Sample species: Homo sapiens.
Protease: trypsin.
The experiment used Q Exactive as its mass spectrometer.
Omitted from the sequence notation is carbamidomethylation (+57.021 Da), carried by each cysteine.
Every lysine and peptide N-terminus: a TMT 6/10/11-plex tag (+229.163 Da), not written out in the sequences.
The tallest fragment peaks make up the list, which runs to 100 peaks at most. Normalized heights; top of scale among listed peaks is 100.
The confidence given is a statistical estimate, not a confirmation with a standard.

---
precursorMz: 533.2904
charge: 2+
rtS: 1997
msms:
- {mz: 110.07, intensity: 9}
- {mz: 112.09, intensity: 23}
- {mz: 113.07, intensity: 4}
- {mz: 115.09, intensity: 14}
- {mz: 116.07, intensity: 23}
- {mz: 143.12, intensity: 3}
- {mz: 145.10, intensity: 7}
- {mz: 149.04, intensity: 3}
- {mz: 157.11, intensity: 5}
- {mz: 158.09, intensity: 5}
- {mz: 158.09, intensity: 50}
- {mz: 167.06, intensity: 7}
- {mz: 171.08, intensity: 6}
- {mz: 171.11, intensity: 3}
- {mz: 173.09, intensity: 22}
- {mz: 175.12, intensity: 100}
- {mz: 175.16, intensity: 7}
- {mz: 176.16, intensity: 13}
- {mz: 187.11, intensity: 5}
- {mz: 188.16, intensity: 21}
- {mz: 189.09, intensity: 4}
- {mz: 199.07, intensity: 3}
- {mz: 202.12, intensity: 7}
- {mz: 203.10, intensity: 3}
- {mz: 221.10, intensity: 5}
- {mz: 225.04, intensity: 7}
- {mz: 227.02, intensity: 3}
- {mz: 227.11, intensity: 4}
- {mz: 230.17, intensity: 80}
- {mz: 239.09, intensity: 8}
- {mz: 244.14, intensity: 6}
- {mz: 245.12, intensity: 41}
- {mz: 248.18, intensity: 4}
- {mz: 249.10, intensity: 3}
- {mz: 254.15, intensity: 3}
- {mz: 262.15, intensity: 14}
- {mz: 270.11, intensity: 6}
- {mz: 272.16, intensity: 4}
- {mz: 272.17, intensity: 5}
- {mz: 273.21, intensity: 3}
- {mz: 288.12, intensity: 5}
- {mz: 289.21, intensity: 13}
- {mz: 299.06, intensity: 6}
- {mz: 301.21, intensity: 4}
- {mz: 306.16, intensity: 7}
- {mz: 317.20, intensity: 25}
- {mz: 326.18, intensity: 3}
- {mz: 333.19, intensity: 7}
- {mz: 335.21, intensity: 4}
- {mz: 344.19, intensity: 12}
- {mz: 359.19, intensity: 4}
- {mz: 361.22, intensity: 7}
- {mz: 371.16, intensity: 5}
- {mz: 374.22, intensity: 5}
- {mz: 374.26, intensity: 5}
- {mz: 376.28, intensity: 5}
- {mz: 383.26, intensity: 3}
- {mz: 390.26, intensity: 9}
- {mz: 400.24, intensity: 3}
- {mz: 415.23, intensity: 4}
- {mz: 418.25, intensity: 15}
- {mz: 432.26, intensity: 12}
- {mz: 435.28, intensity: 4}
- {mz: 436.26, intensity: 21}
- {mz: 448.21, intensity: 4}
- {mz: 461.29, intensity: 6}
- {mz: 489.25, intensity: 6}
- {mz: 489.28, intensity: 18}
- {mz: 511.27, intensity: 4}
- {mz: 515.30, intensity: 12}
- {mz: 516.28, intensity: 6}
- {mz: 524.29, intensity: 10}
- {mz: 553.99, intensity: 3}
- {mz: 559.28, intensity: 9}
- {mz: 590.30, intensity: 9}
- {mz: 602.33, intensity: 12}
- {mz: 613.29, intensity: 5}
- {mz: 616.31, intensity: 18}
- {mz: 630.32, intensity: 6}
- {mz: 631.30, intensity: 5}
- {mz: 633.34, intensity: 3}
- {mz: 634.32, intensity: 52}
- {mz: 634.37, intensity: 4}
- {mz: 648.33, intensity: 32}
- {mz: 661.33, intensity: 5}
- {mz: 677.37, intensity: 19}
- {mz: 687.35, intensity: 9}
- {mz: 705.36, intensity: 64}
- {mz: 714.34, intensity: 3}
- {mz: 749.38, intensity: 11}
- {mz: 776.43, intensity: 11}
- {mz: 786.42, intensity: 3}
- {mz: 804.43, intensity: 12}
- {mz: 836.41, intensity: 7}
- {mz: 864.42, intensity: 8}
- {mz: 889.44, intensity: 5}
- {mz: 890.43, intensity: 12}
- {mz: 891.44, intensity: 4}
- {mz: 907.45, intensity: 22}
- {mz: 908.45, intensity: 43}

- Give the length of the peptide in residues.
  Residues: 8.

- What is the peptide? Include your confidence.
  STN(+0.98)TAVSR
Assignment confidence: probable

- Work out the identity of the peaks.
  - immonium R-NH3, 112.09
- int. AV-CO, 143.12
- int. TA-CO, 145.10
- y1-H2O, 157.11
- y1-NH3, 158.09
- int. AV, 171.11
- int. TA, 173.09
- y1, 175.12
- int. VS, 187.11
- tag ion, 230.17
- y2-H2O, 244.14
- y2-NH3, 245.12
- int. TAV-H2O, 254.15
- y2, 262.15
- int. N(+0.98)TA-H2O, 270.11
- int. TAV, 272.16
- int. N(+0.98)TA, 288.12
- a1, 289.21
- b1, 317.20
- y3-NH3, 344.19
- int. TAVS, 359.19
- y3, 361.22
- a2, 390.26
- b2-H2O, 400.24
- y4-NH3, 415.23
- b2, 418.25
- y4, 432.26
- y5-H2O, 515.30
- y5-NH3, 516.28
- prec-H2O²⁺, 524.29
- b4-H2O, 616.31
- y6-H2O, 630.32
- y6-NH3, 631.30
- b4, 634.32
- y6, 648.33
- a5, 677.37
- b5-H2O, 687.35
- b5, 705.36
- y7, 749.38
- a6, 776.43
- b6-H2O, 786.42
- b6, 804.43

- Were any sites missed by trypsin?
  No.

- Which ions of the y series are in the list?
  y1, y2, y3, y4, y6 and y7.

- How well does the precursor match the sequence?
  With a calculated m/z of 533.2905, the error comes to -0.2 ppm.